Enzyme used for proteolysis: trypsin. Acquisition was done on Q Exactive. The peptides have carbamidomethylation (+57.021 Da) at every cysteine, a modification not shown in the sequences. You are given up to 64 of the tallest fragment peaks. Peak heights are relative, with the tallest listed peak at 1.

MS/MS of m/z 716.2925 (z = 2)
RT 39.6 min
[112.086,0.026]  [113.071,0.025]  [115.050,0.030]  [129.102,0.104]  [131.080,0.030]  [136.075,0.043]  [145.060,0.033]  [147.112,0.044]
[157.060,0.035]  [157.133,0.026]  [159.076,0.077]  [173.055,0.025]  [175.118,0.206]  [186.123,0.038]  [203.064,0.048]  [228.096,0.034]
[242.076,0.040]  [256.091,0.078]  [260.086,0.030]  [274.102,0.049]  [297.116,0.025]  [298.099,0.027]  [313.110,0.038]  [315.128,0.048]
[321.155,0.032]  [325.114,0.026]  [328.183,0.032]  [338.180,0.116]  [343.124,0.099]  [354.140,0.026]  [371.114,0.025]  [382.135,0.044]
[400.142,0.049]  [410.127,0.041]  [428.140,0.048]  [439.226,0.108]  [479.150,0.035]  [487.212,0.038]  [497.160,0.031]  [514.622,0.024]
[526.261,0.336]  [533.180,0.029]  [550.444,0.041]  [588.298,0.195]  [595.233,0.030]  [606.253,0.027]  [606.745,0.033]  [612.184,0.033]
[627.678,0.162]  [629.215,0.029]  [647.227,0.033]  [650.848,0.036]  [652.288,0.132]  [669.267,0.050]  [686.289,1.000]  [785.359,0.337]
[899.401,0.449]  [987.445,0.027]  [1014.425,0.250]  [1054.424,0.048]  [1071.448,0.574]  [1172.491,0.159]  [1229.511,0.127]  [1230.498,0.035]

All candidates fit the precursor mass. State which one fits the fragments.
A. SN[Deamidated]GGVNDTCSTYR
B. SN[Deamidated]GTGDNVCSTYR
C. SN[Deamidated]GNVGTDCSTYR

B (SN[Deamidated]GTGDNVCSTYR). Matched b and y ions per candidate: 9 for A, 15 for B and 9 for C.

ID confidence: near certain
Ion assignments: imm(R-NH3) 112.086, internal GT-CO 131.080, imm(Y) 136.075, internal N[Deamidated]G-CO 145.060, internal GT 159.076, internal N[Deamidated]G 173.055, y1 175.118, b2 203.064, b3-H2O 242.076, internal N[Deamidated]GT-H2O 256.091, b3 260.086, internal N[Deamidated]GT 274.102, y2-NH3 321.155, y2 338.180, b4-H2O 343.124, b5-H2O 400.142, y3 439.226, y4 526.261, b6 533.180, y11-H2O^2 606.253, y11-NH3^2 606.745, b7-H2O 629.215, b7 647.227, y5-NH3 669.267, y5 686.289, y6 785.359, y7 899.401, y8 1014.425, y9-NH3 1054.424, y9 1071.448, y10 1172.491, y11 1229.511